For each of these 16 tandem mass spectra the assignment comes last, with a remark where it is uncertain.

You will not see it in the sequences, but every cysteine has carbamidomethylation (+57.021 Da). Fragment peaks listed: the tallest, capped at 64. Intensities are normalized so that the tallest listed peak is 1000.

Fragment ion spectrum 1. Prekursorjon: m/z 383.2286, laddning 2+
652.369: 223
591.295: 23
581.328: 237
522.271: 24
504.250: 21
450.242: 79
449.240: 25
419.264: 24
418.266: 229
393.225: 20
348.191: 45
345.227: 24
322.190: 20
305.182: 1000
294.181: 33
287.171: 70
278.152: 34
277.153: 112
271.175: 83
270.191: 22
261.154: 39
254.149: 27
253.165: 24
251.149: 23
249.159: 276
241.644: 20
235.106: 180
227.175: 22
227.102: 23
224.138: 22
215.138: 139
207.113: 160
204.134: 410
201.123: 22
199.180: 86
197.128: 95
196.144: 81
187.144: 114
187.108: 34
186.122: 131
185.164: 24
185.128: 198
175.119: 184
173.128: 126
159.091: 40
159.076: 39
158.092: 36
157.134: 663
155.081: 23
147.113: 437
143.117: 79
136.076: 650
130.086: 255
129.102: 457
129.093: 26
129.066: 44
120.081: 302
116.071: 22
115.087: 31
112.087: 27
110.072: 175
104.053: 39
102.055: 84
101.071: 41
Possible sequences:
1) LAYITGK (confident)
Mods: none; Calculated mass: 764.4432 Da; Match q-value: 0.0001
Fragment annotation: {"147.11": "y1", "204.13": "y2", "305.18": "y3", "418.27": "y4", "581.33": "y5", "652.37": "y6", "185.13": "b2", "348.19": "b3", "129.10": "y1-H2O", "130.09": "y1-NH3", "186.12": "y2-H2O", "187.11": "y2-NH3", "287.17": "y3-H2O", "201.12": "y4-NH3^2+", "157.13": "a2", "159.08": "internal TG", "187.14": "internal IT-CO", "197.13": "internal IT-H2O", "207.11": "internal AY-CO", "215.14": "internal IT", "235.11": "internal AY", "249.16": "internal YI-CO", "277.15": "internal YI", "449.24": "internal AYIT", "136.08": "immonium Y"}

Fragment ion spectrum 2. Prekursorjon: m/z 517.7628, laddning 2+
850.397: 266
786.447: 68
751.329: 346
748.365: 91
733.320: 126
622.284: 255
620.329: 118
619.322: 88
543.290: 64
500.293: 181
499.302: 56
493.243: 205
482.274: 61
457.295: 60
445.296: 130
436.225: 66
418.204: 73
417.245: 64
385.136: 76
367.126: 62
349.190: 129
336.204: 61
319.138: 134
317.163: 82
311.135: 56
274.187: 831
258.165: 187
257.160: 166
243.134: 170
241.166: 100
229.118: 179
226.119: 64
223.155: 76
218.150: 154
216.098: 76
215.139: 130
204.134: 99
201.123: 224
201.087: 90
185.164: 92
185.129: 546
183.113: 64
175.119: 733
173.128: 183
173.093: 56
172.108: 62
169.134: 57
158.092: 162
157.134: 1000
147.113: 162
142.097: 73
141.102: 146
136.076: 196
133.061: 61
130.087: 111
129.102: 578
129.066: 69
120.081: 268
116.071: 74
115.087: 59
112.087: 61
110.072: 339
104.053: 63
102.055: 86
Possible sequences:
1) ALVEEGSMAK (confident)
Mods: none; Calculated mass: 1033.5114 Da; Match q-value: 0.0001
Fragment annotation: {"147.11": "y1", "218.15": "y2", "349.19": "y3", "436.23": "y4", "493.24": "y5", "622.28": "y6", "751.33": "y7", "850.40": "y8", "185.13": "b2", "129.10": "y1-H2O", "130.09": "y1-NH3", "201.12": "y2-NH3", "733.32": "y7-H2O", "157.13": "a2", "102.06": "immonium E", "104.05": "immonium M"}

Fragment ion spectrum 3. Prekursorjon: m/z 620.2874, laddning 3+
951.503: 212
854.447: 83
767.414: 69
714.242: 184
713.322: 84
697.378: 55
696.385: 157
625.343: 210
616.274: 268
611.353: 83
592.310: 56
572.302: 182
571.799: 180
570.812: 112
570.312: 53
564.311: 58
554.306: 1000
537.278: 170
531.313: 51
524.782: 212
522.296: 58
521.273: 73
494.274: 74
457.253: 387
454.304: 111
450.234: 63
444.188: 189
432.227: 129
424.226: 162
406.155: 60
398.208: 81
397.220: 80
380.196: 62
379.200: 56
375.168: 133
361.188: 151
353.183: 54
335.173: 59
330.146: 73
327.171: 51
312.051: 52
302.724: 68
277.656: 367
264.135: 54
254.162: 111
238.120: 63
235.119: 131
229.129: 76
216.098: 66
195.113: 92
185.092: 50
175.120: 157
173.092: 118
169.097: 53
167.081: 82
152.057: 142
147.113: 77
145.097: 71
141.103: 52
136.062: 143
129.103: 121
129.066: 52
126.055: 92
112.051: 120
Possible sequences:
1) TAS[Phospho]PYNPPPSAAAPPANR (fairly confident)
Mods: phosphorylation on S3; Calculated mass: 1857.8411 Da; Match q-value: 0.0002
Fragment annotation: {"175.12": "y1", "457.25": "y4", "229.13": "y4^2+", "554.31": "y5", "277.66": "y5^2+", "625.34": "y6", "696.39": "y7", "767.41": "y8", "854.45": "y9", "951.50": "y10", "524.78": "y11^2+", "173.09": "b2", "714.24": "b6", "537.28": "y5-NH3", "564.31": "y12-H2O^2+", "616.27": "b6-H3PO4", "713.32": "b7-H3PO4", "145.10": "a2", "141.10": "internal AP-CO", "167.08": "internal PS-H2O", "169.10": "internal AP", "185.09": "internal PS", "195.11": "internal PP", "353.18": "internal PPSA", "375.17": "internal PYN", "379.20": "internal PPPS", "380.20": "internal PPAN", "450.23": "internal PPPSA", "521.27": "internal PPPSAA"}

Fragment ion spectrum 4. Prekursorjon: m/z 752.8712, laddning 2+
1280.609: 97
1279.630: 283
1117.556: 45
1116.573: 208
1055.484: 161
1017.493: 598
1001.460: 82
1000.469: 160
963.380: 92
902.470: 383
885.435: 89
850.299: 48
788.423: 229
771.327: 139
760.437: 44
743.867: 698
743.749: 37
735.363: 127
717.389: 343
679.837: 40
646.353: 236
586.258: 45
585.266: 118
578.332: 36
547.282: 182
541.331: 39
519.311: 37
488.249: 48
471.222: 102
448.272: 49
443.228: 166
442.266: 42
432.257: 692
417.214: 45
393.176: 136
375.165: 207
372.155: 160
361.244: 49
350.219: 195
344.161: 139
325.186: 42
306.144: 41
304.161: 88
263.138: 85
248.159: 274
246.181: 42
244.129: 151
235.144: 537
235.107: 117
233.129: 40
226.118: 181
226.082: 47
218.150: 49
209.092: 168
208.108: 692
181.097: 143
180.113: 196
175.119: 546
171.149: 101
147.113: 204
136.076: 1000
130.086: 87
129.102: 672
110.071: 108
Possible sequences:
1) QPYVDNAAVDKER (confident)
Mods: none; Calculated mass: 1503.7318 Da; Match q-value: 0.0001
Fragment annotation: {"175.12": "y1", "304.16": "y2", "432.26": "y3", "547.28": "y4", "646.35": "y5", "717.39": "y6", "788.42": "y7", "902.47": "y8", "1017.49": "y9", "1116.57": "y10", "1279.63": "y11", "226.12": "b2", "488.25": "b4", "885.44": "y8-NH3", "443.23": "y8-NH3^2+", "1000.47": "y9-NH3", "679.84": "y12-H2O^2+", "208.11": "b2-H2O", "209.09": "b2-NH3", "372.16": "b3-NH3", "471.22": "b4-NH3", "585.27": "b5-H2O", "586.26": "b5-NH3", "771.33": "b7-NH3", "1055.48": "b10-H2O", "743.87": "p-H2O^2+", "235.14": "internal YV-CO", "244.13": "internal DK", "263.14": "internal YV", "136.08": "immonium Y"}

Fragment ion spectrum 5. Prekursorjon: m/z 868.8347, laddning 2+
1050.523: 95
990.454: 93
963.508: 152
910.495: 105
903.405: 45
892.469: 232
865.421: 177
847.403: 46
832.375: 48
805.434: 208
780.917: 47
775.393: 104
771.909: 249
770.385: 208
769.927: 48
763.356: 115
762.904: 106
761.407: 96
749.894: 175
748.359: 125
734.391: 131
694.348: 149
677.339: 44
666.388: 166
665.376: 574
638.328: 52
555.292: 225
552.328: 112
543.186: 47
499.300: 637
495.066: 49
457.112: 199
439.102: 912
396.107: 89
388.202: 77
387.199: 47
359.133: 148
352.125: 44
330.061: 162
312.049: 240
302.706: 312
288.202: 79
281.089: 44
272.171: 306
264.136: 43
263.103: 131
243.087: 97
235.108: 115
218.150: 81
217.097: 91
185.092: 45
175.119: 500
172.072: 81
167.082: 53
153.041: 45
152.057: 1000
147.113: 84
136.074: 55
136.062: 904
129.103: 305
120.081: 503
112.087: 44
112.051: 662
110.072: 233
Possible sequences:
1) FDGNGSASAS[Phospho]PS[Phospho]PGGIR (fairly confident)
Mods: phosphorylation on S10 and phosphorylation on S12; Calculated mass: 1735.6604 Da
Fragment annotation: {"175.12": "y1", "288.20": "y2", "499.30": "y5", "763.36": "y7", "263.10": "b2", "665.38": "y7-H3PO4", "832.38": "y8-H3PO4", "903.41": "y9-H3PO4", "235.11": "a2", "112.09": "immonium R-NH3", "120.08": "immonium F"}

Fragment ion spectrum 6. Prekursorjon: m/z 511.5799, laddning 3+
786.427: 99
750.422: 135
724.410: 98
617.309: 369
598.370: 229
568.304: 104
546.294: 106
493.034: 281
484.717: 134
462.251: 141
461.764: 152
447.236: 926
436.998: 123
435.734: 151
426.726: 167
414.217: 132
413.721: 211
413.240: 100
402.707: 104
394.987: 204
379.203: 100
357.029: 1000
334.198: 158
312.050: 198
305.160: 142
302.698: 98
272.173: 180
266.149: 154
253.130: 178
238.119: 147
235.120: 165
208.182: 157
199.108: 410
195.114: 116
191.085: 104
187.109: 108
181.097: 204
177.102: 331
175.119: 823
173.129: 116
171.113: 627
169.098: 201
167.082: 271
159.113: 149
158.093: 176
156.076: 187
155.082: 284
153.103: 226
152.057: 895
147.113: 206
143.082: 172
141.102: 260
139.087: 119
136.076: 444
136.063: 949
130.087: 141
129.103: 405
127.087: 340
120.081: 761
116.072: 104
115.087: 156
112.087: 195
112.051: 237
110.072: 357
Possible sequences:
1) TTPILT[Phospho]PT[Phospho]PIYR (tentative)
Fragment annotation: {"175.12": "y1", "413.24": "b4", "158.09": "y1-NH3", "266.15": "y4-NH3^2+", "568.30": "y9-H3PO4^2+", "112.09": "immonium R-NH3", "136.08": "immonium Y"}

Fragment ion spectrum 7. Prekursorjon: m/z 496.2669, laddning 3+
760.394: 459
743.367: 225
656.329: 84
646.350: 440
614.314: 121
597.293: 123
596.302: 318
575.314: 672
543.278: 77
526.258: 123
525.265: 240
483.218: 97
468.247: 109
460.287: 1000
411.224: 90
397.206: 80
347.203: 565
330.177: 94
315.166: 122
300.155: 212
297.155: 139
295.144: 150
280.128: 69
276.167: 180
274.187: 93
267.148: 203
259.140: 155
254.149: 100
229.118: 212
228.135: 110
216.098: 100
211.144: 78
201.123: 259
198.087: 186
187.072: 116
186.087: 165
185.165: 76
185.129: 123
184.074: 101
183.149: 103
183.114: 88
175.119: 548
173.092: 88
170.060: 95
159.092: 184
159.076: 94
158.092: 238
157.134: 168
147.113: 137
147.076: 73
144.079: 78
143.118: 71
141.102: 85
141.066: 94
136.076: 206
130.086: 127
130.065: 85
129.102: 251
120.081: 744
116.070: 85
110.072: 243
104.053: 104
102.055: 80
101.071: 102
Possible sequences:
1) QSVLDALNADLATR (confident)
Mods: none; Calculated mass: 1485.7787 Da; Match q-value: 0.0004
Fragment annotation: {"175.12": "y1", "276.17": "y2", "347.20": "y3", "460.29": "y4", "575.31": "y5", "646.35": "y6", "760.39": "y7", "216.10": "b2", "315.17": "b3", "543.28": "b5", "614.31": "b6", "158.09": "y1-NH3", "259.14": "y2-NH3", "330.18": "y3-NH3", "743.37": "y7-NH3", "198.09": "b2-H2O", "297.16": "b3-H2O", "411.22": "b4-NH3", "525.27": "b5-H2O", "596.30": "b6-H2O", "597.29": "b6-NH3", "101.07": "a1", "157.13": "internal AL-CO", "159.08": "internal DA-CO", "173.09": "internal AT", "185.13": "internal AL", "186.09": "internal NA", "187.07": "internal DA", "201.12": "internal LD-CO", "228.14": "internal LN", "229.12": "internal LD", "300.16": "internal LDA"}

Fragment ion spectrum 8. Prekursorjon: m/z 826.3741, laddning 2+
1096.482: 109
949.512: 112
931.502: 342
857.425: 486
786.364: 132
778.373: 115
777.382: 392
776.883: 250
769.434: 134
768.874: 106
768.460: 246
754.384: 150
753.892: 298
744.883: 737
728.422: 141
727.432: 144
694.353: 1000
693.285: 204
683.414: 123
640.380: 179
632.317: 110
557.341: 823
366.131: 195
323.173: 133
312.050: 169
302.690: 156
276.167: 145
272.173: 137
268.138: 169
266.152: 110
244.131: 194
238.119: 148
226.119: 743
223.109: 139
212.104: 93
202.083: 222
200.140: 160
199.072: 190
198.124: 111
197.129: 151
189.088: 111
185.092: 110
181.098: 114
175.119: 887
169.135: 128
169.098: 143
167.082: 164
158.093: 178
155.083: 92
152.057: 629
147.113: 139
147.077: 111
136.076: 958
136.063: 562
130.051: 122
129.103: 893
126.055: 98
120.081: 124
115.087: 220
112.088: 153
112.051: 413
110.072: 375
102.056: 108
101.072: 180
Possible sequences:
1) [Acetyl]-SSYDKYQT[Phospho]PLATR (fairly confident)
Mods: acetylation on the N-terminus and phosphorylation on T8; Calculated mass: 1650.7291 Da
Fragment annotation: {"175.12": "y1", "276.17": "y2", "557.34": "y5", "130.05": "b1", "158.09": "y1-NH3", "640.38": "y6-H3PO4", "931.50": "y8-H3PO4", "199.07": "b2-H2O", "102.06": "a1", "189.09": "a2", "777.38": "p-H3PO4^2+", "366.13": "internal SYD", "101.07": "immonium Q", "112.09": "immonium R-NH3", "136.08": "immonium Y"}

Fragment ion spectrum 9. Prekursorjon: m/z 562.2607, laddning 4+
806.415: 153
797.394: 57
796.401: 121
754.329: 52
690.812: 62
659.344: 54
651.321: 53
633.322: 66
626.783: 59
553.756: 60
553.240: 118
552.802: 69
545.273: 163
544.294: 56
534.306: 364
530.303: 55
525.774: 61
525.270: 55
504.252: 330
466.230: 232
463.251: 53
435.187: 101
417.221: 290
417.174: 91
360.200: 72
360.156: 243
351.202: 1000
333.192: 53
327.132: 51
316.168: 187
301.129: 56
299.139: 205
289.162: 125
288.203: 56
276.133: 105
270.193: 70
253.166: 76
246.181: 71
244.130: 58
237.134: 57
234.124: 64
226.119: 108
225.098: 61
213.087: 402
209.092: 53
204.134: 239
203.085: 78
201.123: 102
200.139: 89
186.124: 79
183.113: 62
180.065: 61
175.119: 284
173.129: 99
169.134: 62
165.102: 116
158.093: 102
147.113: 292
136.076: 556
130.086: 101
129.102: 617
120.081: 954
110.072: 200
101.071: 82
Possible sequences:
1) FQGQNHHQQFQGSAFSGAGGR (confident)
Mods: none; Calculated mass: 2245.0162 Da; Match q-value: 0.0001
Fragment annotation: {"175.12": "y1", "289.16": "y3", "360.20": "y4", "417.22": "y5", "504.25": "y6", "651.32": "y7", "276.13": "b2", "626.78": "b10^2+", "690.81": "b11^2+", "158.09": "y1-NH3", "754.33": "b13-NH3^2+", "101.07": "immonium Q", "110.07": "immonium H", "120.08": "immonium F"}

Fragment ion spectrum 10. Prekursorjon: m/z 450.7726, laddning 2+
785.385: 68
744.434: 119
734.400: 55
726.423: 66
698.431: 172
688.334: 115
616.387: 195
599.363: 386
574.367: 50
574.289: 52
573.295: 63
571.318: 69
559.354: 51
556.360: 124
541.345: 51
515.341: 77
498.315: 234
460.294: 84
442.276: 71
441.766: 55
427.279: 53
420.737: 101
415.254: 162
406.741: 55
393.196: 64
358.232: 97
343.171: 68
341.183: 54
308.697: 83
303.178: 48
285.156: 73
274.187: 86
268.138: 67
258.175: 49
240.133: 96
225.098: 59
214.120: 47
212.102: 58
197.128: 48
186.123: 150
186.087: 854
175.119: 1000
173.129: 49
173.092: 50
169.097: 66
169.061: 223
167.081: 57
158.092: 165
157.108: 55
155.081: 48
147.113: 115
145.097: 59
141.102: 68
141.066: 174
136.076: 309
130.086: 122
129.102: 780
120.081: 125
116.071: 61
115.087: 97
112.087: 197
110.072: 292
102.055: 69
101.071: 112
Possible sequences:
1) ANVTALRR (confident)
Mods: none; Calculated mass: 899.5301 Da; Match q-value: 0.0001
Fragment annotation: {"175.12": "y1", "515.34": "y4", "258.18": "y4^2+", "616.39": "y5", "308.70": "y5^2+", "358.23": "y6^2+", "415.25": "y7^2+", "186.09": "b2", "285.16": "b3", "726.42": "b7", "157.11": "y1-H2O", "427.28": "y3-NH3", "498.32": "y4-NH3", "599.36": "y5-NH3", "698.43": "y6-NH3", "406.74": "y7-NH3^2+", "169.06": "b2-NH3", "158.09": "a2", "441.77": "p-H2O^2+", "145.10": "internal TA-CO", "155.08": "internal TA-H2O", "173.09": "internal TA", "186.12": "internal NV-CO", "214.12": "internal NV", "442.28": "internal TALR", "112.09": "immonium R-NH3"}

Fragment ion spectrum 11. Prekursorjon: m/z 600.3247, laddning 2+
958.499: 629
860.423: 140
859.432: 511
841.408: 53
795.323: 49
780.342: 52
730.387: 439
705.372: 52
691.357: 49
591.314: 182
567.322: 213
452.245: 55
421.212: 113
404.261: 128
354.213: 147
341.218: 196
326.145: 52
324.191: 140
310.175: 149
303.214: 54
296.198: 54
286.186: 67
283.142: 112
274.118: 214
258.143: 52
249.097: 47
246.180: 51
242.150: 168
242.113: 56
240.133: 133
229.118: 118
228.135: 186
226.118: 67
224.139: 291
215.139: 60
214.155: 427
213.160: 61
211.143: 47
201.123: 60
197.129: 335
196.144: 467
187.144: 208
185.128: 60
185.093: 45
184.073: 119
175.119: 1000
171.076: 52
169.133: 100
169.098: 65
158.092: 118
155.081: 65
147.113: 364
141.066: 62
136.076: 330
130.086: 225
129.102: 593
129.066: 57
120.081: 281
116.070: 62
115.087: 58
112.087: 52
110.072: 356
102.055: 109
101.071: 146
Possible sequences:
1) QLVEYYTKR (confident)
Mods: none; Calculated mass: 1198.6346 Da; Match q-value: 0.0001
Fragment annotation: {"175.12": "y1", "303.21": "y2", "404.26": "y3", "567.32": "y4", "730.39": "y5", "859.43": "y6", "958.50": "y7", "242.15": "b2", "341.22": "b3", "158.09": "y1-NH3", "286.19": "y2-NH3", "421.21": "y6-H2O^2+", "224.14": "b2-H2O", "324.19": "b3-NH3", "101.07": "a1", "214.16": "a2", "591.31": "p-H2O^2+", "201.12": "internal VE-CO", "213.16": "internal LV", "229.12": "internal VE", "102.06": "immonium E", "112.09": "immonium R-NH3", "136.08": "immonium Y"}

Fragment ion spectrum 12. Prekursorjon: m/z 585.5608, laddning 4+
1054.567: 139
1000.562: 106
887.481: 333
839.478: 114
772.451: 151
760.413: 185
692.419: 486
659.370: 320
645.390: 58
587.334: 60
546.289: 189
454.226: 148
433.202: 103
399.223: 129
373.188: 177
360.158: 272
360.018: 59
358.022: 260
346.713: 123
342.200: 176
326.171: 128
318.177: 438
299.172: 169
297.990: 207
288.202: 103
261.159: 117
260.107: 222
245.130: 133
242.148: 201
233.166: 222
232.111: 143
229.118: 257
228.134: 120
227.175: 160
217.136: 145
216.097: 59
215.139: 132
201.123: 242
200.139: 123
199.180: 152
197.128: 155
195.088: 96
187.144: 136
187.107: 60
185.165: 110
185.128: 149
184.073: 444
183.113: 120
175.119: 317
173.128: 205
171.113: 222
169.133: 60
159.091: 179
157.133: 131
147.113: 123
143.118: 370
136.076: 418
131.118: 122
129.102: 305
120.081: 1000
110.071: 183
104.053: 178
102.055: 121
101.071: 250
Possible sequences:
1) CVLPDLQAFLQSQFPGLHIR (fairly confident)
Mods: only the fixed ones; Calculated mass: 2338.2256 Da; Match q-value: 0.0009
Fragment annotation: {"175.12": "y1", "288.20": "y2", "692.42": "y6", "346.71": "y6^2+", "839.48": "y7", "1054.57": "y9", "260.11": "b2", "373.19": "b3", "261.16": "y4-NH3^2+", "232.11": "a2", "326.17": "internal LPD", "454.23": "internal PDLQ", "101.07": "immonium Q", "110.07": "immonium H", "120.08": "immonium F"}

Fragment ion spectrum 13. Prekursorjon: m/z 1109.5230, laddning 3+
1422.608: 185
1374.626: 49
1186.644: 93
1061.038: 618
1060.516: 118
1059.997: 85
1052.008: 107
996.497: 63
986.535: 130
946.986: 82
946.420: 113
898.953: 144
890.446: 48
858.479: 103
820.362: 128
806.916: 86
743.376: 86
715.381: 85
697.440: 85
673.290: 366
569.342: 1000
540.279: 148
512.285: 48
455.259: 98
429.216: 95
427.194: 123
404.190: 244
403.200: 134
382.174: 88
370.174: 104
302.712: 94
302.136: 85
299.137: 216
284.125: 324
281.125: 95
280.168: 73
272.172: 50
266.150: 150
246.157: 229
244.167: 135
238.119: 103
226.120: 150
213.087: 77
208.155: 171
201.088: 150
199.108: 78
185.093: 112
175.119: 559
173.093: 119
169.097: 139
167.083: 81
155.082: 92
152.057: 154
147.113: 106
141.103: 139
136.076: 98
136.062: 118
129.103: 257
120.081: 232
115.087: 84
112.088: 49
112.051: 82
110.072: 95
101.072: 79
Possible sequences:
1) AETFPPAYSAGVSAT[Phospho]PSPSSESNNSLKPPLSR (doubtful)
2) AETFPPAYS[Phospho]AGVSATPSPSSESNNSLKPPLSR (doubtful)
3) AETFPPAYSAGVS[Phospho]ATPSPSSESNNSLKPPLSR (doubtful)
4) AETFPPAYSAGVSATPS[Phospho]PSSESNNSLKPPLSR (doubtful)
Localization is not certain.
Fragment annotation for the leading candidate: {"175.12": "y1", "569.34": "y5", "697.44": "y6", "806.92": "y15^2+", "898.95": "y17^2+", "201.09": "b2", "302.14": "b3", "455.26": "y4-NH3", "890.45": "y17-NH3^2+", "1060.00": "y20-NH3^2+", "284.13": "b3-H2O", "946.42": "b9-H2O", "173.09": "a2", "266.15": "internal PPA", "429.22": "internal PPAY", "112.09": "immonium R-NH3", "120.08": "immonium F", "136.08": "immonium Y"}

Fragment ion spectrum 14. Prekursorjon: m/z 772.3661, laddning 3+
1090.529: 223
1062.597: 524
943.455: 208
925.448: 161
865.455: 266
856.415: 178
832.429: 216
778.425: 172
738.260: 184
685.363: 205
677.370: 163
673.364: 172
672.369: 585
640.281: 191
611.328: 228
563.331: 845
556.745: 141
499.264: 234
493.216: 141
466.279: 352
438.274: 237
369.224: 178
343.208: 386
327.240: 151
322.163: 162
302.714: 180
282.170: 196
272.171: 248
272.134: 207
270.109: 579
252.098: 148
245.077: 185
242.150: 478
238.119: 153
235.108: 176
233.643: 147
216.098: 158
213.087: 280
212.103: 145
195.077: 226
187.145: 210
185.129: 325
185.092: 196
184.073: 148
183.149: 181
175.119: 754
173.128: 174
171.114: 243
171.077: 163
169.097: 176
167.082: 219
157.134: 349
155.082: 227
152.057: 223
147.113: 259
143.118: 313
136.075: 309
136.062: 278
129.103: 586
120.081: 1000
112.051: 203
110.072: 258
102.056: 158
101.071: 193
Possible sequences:
1) S[Phospho]TNHAFPSISTNLSTNPPPPR (leaning)
2) ST[Phospho]NHAFPSISTNLSTNPPPPR (doubtful)
Localization is not certain.
Fragment annotation for the leading candidate: {"175.12": "y1", "272.17": "y2", "369.22": "y3", "466.28": "y4", "233.64": "y4^2+", "563.33": "y5", "282.17": "y5^2+", "677.37": "y6", "778.43": "y7", "865.46": "y8", "738.26": "b6", "171.08": "b2-H3PO4", "493.22": "b5-H3PO4", "640.28": "b6-H3PO4", "110.07": "immonium H", "120.08": "immonium F"}

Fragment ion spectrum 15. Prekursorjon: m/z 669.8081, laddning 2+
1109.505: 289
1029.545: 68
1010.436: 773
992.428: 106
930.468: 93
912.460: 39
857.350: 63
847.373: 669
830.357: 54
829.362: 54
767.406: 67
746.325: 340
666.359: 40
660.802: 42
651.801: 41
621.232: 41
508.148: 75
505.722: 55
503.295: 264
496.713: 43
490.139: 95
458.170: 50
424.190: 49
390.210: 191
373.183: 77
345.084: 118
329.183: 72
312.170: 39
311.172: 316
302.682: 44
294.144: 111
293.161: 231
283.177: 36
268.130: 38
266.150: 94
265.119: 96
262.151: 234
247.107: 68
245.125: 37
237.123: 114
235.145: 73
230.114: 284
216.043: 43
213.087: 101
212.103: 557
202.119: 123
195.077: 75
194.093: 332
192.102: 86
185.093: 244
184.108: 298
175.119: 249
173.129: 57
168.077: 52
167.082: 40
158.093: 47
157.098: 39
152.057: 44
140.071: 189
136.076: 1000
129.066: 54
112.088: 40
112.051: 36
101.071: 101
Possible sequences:
1) QTVYTY[Phospho]IQSR (confident)
Mods: phosphorylation on Y6; Calculated mass: 1337.6017 Da
Fragment annotation: {"175.12": "y1", "262.15": "y2", "390.21": "y3", "503.30": "y4", "746.33": "y5", "847.37": "y6", "424.19": "y6^2+", "1010.44": "y7", "505.72": "y7^2+", "1109.51": "y8", "230.11": "b2", "329.18": "b3", "158.09": "y1-NH3", "245.13": "y2-NH3", "373.18": "y3-NH3", "829.36": "y6-H2O", "992.43": "y7-H2O", "496.71": "y7-H2O^2+", "212.10": "b2-H2O", "213.09": "b2-NH3", "311.17": "b3-H2O", "101.07": "a1", "202.12": "a2", "660.80": "p-H2O^2+", "237.12": "internal YT-CO", "247.11": "internal YT-H2O", "265.12": "internal YT", "345.08": "internal TY[Phospho]", "458.17": "internal TY[Phospho]I", "490.14": "internal YTY[Phospho]-H2O", "508.15": "internal YTY[Phospho]", "621.23": "internal YTY[Phospho]I", "112.09": "immonium R-NH3", "136.08": "immonium Y", "216.04": "immonium Y(ph)"}

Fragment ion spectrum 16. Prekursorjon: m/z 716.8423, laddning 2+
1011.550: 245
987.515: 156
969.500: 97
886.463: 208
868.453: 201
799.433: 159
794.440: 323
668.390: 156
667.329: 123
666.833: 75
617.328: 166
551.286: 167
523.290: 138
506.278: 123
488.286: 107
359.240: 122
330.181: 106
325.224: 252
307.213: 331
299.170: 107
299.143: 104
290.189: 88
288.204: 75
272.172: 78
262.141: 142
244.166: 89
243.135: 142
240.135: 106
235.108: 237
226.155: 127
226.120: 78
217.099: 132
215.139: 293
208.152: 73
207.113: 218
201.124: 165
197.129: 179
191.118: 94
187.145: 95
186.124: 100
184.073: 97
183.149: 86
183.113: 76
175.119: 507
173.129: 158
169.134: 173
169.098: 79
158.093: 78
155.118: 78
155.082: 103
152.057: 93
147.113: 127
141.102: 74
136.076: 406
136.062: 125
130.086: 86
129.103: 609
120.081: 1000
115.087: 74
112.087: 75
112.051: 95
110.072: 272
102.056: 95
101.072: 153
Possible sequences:
1) FSLTSS[Phospho]IEEAIR (fairly confident)
2) FSLTS[Phospho]SIEEAIR (doubtful)
Localization is not certain.
Mods: phosphorylation on S6; Calculated mass: 1431.6647 Da
Fragment annotation for the leading candidate: {"175.12": "y1", "288.20": "y2", "359.24": "y3", "488.29": "y4", "617.33": "y5", "235.11": "b2", "158.09": "y1-NH3", "799.43": "y7-H3PO4", "886.46": "y8-H3PO4", "987.52": "y9-H3PO4", "217.10": "b2-H2O", "330.18": "b3-H2O", "207.11": "a2", "102.06": "immonium E", "112.09": "immonium R-NH3", "120.08": "immonium F"}

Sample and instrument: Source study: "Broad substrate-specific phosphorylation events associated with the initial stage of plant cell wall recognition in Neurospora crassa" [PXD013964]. Sample origin: Neurospora crassa. The proteins had been digested by trypsin. Measured on Q Exactive.